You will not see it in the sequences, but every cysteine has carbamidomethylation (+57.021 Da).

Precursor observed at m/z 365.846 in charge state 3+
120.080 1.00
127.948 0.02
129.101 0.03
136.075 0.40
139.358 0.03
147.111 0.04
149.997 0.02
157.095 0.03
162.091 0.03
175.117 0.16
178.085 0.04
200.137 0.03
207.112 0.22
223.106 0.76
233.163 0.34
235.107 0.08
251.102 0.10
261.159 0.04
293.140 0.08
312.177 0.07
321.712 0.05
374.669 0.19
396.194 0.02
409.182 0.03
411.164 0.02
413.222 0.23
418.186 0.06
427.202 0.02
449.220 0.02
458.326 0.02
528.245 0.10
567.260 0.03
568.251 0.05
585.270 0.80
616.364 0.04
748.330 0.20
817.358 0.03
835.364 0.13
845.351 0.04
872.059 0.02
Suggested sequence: LFSYGDTHR
Match confidence: 99%
Alternatives: nothing close
Modifications: none
Chemical formula: C49H70N14O15
Bonds covered: 7 of 8
Neutral mass: 1094.516 Da
Order taken from the database: L1-F2
Marked peaks:
120.080 1.00 <imm F>
127.948 0.02 <?>
129.101 0.03 <?>
136.075 0.40 <imm Y>
139.358 0.03 <?>
147.111 0.04 <?>
149.997 0.02 <?>
157.095 0.03 <?>
162.091 0.03 <?>
175.117 0.16 <y1>
178.085 0.04 <?>
200.137 0.03 <?>
207.112 0.22 <y3^2>
223.106 0.76 <SY-CO internal>
233.163 0.34 <a2>
235.107 0.08 <FS internal>
251.102 0.10 <SY internal>
261.159 0.04 <b2>
293.140 0.08 <y5^2>
312.177 0.07 <y2>
321.712 0.05 <?>
374.669 0.19 <y6^2>
396.194 0.02 <y3-NH3>
409.182 0.03 <y7-H2O^2>
411.164 0.02 <?>
413.222 0.23 <y3>
418.186 0.06 <y7^2>
427.202 0.02 <?>
449.220 0.02 <?>
458.326 0.02 <?>
528.245 0.10 <y4>
567.260 0.03 <y5-H2O>
568.251 0.05 <y5-NH3>
585.270 0.80 <y5>
616.364 0.04 <?>
748.330 0.20 <y6>
817.358 0.03 <y7-H2O>
835.364 0.13 <y7>
845.351 0.04 <?>
872.059 0.02 <?>

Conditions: Cleaved with trypsin. Fragmentation: HCD; instrument: Orbitrap Exploris 480.